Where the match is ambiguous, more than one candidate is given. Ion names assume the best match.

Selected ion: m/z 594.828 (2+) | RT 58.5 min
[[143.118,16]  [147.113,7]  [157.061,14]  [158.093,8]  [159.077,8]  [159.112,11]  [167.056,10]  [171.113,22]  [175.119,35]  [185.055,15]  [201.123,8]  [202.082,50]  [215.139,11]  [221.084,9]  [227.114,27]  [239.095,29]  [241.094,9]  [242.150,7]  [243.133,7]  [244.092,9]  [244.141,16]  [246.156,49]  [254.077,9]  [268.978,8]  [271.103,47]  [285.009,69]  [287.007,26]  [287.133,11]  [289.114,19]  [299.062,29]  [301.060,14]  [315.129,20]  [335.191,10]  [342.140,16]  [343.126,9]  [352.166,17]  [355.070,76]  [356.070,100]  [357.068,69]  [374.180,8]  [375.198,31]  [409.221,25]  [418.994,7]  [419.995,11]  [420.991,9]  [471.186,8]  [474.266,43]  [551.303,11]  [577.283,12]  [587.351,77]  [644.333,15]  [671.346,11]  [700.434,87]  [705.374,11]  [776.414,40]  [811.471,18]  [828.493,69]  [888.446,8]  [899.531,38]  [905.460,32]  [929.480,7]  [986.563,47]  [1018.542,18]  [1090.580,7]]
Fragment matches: 147.11 [y1], 335.19 [y3], 705.37 [y6], 776.41 [y7], 905.46 [y8], 1018.54 [y9], 171.11 [b2], 143.12 [a2]
Leading candidate: VALEAEQLTSK [0.90]
Modifications: none
Molecular formula: C51H89N13O19
Explained intensity: 10%
Precursor neutral mass: 1187.641 Da
Another precursor seems to contribute: SNSAQLLVEAR [z=2] - 175.12 [y1], 202.08 [b2], 246.16 [y2], 289.11 [b3], 375.20 [y3], 474.27 [y4], 587.35 [y5], 700.43 [y6], 828.49 [y7], 899.53 [y8], 986.56 [y9]

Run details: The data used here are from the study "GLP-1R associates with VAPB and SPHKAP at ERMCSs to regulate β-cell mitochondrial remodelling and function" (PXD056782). Sample from Rattus norvegicus. The digest was prepared with trypsin. Mass spectrometer Q Exactive, fragmentation HCD.